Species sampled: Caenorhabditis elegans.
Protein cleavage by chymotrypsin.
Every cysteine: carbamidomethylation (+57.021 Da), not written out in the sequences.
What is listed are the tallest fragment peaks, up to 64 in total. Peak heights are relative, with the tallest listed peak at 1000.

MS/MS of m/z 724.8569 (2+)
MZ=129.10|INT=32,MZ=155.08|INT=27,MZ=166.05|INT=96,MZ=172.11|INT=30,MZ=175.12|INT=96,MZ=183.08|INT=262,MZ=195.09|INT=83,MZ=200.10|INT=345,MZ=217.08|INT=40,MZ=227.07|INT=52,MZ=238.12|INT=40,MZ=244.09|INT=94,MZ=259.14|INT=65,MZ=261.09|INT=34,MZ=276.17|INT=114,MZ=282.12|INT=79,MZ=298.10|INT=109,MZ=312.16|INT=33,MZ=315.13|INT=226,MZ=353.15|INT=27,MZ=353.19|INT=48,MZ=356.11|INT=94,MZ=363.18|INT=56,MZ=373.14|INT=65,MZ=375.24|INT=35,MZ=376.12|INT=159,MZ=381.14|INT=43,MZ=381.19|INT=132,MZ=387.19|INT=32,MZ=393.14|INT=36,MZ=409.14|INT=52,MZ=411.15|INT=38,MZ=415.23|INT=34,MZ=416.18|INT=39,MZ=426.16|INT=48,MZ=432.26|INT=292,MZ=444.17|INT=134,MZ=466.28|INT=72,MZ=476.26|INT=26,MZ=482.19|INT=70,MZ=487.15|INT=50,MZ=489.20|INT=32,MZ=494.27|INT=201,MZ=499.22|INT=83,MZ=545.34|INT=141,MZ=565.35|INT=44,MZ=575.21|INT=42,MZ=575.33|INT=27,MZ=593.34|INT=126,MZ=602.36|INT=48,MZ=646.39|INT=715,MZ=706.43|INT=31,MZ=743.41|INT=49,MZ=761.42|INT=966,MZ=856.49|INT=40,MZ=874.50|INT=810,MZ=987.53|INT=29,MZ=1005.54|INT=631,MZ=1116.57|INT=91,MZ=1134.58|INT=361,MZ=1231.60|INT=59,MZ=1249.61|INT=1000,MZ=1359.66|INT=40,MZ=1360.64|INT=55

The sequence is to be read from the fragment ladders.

The precursor ion at m/z 724.8569 carries charge 2+, so its neutral mass is 1447.699 Da.

Start at 19.018 (water plus a proton) and follow the y series from the C-terminus:
y1 175.12: +156.10 = R
y2 276.17: +101.05 = T
y3 375.24: +99.07 = V
y4 432.26: +57.02 = G
y5 545.34: +113.08 = L/I
y6 646.39: +101.05 = T
y7 761.42: +115.03 = D
y8 874.50: +113.08 = L/I
y9 1005.54: +131.04 = M
y10 1134.58: +129.04 = E
y11 1249.61: +115.03 = D
From the end of the y ladder to the whole peptide (MH+): 199.10 = a gap that could be A + Q

In the b series, reading runs from the N-terminus and begins at a proton (1.007):
b2 200.10: +199.09 = a gap that could be A + Q
b3 315.13: +115.03 = D
b4 444.17: +129.04 = E
b5 575.21: +131.04 = M

Partial sequence: [199.09]DEMLDTLGVTR. Any L could be I.

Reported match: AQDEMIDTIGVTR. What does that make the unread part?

- AQ: calculated 199.096, observed 199.09
Peptide mass: 1447.698 Da (calculated).

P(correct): 99%
Fragment annotation: a2 (172.11) | y1 (175.12) | b2-NH3 (183.08) | b2 (200.10) | internal DT (217.08) | internal QD (244.09) | y2-NH3 (259.14) | internal EM (261.09) | y2 (276.17) | b3-NH3 (298.10) | b3 (315.13) | internal QDE (373.14) | y3 (375.24) | internal DEM (376.12) | internal DTIG (387.19) | y4-NH3 (415.23) | a4 (416.18) | b4-H2O (426.16) | y4 (432.26) | b4 (444.17) | internal DEMI (489.20) | y9-H2O^2 (494.27) | y5 (545.34) | b5 (575.21) | y6 (646.39) | y7-H2O (743.41) | y7 (761.42) | y8-H2O (856.49) | y8 (874.50) | y9-H2O (987.53) | y9 (1005.54) | y10-H2O (1116.57) | y10 (1134.58) | y11-H2O (1231.60) | y11 (1249.61) | y12-H2O (1359.66) | y12-NH3 (1360.64)